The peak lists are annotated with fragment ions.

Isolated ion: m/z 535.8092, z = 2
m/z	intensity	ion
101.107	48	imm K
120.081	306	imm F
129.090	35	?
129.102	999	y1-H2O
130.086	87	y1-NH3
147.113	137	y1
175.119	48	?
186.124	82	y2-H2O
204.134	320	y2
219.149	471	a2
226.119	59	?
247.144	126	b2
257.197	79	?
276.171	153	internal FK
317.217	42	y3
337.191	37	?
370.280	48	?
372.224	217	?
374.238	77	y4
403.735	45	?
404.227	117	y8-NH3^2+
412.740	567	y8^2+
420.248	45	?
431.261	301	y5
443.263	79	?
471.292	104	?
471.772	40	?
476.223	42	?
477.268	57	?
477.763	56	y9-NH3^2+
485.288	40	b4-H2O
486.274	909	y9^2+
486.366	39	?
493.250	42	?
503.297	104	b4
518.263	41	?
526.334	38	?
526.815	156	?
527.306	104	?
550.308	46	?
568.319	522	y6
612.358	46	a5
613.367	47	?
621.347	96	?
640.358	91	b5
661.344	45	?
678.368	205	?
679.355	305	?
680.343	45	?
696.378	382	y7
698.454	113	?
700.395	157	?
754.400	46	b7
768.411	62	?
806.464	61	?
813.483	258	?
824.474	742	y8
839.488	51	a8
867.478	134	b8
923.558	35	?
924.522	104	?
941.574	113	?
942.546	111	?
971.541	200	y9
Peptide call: VFKQHGGIGK, 0.99
Molecular formula: C49H79N15O12
Calculated monoisotopic mass: 1069.6033 Da
Explained intensity: 69%
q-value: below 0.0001
From protein: Small ribosomal subunit protein uS19 (rpsS, B2UMT6)
Neutral mass: 1069.604 Da
Residues whose order the peaks leave open: none
Another precursor seems to contribute: KKLSGIAPQK (2+, m/z 535.34): 257.197 = b2, 370.280 = b3, 372.224 = y3, 443.263 = y4, 613.367 = y6, 698.454 = b7, 700.395 = y7, 813.483 = y8, 941.574 = y9

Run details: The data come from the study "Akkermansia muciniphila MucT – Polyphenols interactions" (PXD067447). Species sampled: Akkermansia muciniphila ATCC BAA-835. The sample: strain: MucT (ATCC BAA-835); material: cells; medium: basal medium; treatment: vehicle control; time: 21 h. Cleavage enzyme: trypsin. Data were collected with HCD fragmentation on Orbitrap Exploris 480.